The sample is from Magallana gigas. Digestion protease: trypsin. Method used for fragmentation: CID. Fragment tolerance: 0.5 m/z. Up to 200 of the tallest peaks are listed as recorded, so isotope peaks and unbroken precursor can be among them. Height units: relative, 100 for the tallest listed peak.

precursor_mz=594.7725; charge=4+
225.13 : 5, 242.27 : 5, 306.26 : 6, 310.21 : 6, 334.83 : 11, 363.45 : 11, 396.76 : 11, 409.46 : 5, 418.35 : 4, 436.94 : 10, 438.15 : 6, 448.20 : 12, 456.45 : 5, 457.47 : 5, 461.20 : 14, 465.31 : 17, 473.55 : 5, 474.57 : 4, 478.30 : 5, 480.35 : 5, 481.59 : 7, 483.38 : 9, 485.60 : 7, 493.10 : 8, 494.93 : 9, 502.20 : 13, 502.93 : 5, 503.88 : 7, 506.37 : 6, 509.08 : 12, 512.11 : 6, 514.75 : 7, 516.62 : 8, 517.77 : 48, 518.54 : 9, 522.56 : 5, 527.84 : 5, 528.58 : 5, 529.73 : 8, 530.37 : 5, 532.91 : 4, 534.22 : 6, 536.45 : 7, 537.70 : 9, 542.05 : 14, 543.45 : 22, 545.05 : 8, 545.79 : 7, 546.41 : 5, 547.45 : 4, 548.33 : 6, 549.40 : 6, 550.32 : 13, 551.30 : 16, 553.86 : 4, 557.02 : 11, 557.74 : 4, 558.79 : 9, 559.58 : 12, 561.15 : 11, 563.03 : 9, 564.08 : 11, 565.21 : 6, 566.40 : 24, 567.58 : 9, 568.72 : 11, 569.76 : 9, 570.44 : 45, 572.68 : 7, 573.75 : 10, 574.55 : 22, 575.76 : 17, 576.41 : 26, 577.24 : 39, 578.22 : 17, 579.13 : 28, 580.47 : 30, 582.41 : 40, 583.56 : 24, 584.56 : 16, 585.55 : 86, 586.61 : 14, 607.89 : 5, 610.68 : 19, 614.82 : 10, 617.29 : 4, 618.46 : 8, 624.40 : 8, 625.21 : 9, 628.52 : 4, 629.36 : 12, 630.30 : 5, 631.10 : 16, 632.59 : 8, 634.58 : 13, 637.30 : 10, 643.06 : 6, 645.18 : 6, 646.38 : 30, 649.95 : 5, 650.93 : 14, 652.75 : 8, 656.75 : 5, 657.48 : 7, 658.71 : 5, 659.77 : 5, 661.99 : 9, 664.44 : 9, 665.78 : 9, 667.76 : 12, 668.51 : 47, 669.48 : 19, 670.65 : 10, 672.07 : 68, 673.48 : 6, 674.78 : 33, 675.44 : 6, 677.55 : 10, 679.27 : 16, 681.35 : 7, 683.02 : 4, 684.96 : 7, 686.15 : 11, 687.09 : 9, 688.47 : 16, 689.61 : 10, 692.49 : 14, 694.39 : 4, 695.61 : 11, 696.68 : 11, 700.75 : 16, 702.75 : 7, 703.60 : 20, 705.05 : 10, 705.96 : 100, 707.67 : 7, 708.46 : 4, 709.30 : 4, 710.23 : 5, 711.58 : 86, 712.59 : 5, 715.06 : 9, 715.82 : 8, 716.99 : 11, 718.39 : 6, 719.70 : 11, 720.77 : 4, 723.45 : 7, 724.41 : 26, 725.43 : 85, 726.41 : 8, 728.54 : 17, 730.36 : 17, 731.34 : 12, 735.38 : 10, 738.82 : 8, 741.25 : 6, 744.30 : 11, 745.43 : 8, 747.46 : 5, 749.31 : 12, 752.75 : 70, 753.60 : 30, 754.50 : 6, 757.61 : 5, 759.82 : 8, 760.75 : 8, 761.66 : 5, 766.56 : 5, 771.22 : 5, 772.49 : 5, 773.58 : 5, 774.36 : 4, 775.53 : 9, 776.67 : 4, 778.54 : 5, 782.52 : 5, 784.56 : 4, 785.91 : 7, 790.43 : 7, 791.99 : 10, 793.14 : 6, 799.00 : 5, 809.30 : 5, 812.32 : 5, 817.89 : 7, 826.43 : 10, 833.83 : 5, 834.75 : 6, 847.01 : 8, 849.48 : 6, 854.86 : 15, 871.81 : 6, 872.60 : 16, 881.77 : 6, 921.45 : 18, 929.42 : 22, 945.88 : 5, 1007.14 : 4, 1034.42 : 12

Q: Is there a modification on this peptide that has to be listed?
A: Reportable modification: yes; oxidation on M1.

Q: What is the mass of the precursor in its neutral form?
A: 2375.061 Da, found by subtracting 1.00728 from the m/z and multiplying the difference by 4.

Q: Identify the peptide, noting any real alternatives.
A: M(+15.99)RDEEDEIWAGVGFGPNFYK
Estimated confidence: 99%
Also possible: none

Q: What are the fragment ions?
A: 310.21 y2 | 668.51 y5 | 725.43 y6 | 872.60 y7 | 929.42 y8 | 543.45 y10++ | 579.13 y11++ | 672.07 y12++ | 728.54 y13++ | 548.33 b4 | 921.45 b7 | 1034.42 b8 | 517.77 b8++ | 646.38 b10++ | 674.78 b11++ | 724.41 b12++ | 752.75 b13++ | 826.43 b14++ | 669.48 y5 isotope | 726.41 y6 isotope

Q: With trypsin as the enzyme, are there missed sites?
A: Missed cleavages: 1; C-terminal to R2.